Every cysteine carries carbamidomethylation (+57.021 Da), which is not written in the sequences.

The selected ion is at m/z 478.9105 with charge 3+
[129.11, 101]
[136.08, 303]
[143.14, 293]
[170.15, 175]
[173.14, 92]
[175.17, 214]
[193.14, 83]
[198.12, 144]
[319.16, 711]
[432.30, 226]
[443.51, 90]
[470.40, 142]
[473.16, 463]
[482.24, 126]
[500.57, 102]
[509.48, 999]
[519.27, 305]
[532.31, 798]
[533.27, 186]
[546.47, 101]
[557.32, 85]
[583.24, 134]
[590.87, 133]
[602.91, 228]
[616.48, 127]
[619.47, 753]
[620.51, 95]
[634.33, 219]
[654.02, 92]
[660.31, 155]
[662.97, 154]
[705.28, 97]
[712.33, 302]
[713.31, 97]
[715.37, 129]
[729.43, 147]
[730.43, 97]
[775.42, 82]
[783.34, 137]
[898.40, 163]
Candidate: ETLRTEADSISGR (prob. 99%)
Mods: none
Molecular formula: C57H99N19O24
Matched intensity: 35%
Protein: Olfactomedin-like protein 3 (Olfml3, Q8BK62)
Neutral mass: 1433.710 Da
Order not shown by the fragments: E1-L3, R4-E6, S11-G12
Annotated peaks: [(175.17, "y1"), (319.16, "y3"), (432.30, "y4"), (519.27, "y5"), (634.33, "y6"), (705.28, "y7"), (546.47, "y10^2"), (482.24, "b4-18"), (583.24, "b5-18"), (712.33, "b6-18"), (898.40, "b8-18"), (473.16, "precursor-18^3"), (713.31, "b6-18 13C")]

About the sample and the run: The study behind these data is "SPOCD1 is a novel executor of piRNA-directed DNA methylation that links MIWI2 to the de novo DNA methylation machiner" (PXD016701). Taxonomy: Mus musculus. Experimental condition: material: foetal testis; time: embryonic day 16.5; genotype: wild type; treatment: benzonase; extract: anti-HA immunoprecipitation. Digestion enzyme: trypsin. Spectra were acquired by HCD fragmentation; the instrument was Orbitrap Fusion Lumos. Expect fragment mass errors of up to 0.5 m/z.